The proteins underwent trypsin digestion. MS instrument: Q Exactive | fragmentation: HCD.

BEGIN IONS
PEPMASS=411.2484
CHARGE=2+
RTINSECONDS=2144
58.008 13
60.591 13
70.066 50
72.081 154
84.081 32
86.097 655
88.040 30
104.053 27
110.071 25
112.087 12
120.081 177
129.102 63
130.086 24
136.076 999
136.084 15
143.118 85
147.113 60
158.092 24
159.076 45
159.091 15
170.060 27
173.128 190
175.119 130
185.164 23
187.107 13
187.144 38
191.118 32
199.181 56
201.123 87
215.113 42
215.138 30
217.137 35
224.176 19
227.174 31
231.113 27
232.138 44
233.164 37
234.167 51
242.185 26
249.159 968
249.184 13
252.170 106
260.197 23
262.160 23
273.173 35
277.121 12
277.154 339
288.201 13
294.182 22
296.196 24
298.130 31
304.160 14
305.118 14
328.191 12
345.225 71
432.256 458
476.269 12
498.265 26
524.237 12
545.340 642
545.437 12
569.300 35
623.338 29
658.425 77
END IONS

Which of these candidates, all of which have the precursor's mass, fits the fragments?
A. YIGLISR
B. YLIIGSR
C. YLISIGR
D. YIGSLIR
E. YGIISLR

Option C.

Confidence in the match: near certain, 99%
Assignments: 175.12 [y1]; 232.14 [y2]; 345.23 [y3]; 432.26 [y4]; 545.34 [y5]; 273.17 [y5++]; 658.43 [y6]; 277.15 [b2]; 158.09 [y1-NH3]; 215.11 [y2-NH3]; 249.16 [a2]; 173.13 [IS-CO internal]; 199.18 [LI-CO internal]; 201.12 [IS internal]; 227.17 [LI internal]; 86.10 [immonium L/I]; 112.09 [immonium R-NH3]; 136.08 [immonium Y]